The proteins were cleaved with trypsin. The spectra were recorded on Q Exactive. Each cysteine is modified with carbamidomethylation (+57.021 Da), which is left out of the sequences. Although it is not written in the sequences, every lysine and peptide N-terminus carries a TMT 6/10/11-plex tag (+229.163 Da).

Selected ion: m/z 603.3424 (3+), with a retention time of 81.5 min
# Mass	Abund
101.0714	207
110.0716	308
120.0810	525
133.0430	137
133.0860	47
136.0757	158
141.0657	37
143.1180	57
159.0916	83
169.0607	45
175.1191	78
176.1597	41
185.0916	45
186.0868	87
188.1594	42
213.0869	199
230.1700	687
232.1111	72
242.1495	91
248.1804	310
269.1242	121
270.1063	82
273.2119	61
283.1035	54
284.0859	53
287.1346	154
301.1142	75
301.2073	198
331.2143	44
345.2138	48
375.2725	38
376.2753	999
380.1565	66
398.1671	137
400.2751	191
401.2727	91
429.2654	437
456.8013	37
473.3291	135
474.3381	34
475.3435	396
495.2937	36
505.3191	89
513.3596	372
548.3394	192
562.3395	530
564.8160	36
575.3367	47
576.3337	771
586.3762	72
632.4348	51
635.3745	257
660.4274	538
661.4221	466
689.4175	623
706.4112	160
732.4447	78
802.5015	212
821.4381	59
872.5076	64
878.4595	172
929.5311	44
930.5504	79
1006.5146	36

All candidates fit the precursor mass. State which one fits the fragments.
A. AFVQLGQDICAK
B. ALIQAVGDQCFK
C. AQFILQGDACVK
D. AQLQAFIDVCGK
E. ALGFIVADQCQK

C (AQFILQGDACVK). Counting the matched b and y ions gives 2 for A, 2 for B, 12 for C, 3 for D and 2 for E.

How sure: very strong
Peak assignments: 101.0714 = Q immonium, 120.0810 = F immonium, 133.0430 = C(cam) immonium, 186.0868 = internal QG, 230.1700 = whole tag, 242.1495 = internal LQ, 273.2119 = a1, 301.1142 = internal QGD, 301.2073 = b1, 376.2753 = y1, 401.2727 = a2, 429.2654 = b2, 475.3435 = y2, 548.3394 = a3, 576.3337 = b3, 635.3745 = y3, 661.4221 = a4, 689.4175 = b4, 706.4112 = y4, 802.5015 = b5, 821.4381 = y5, 878.4595 = y6, 1006.5146 = y7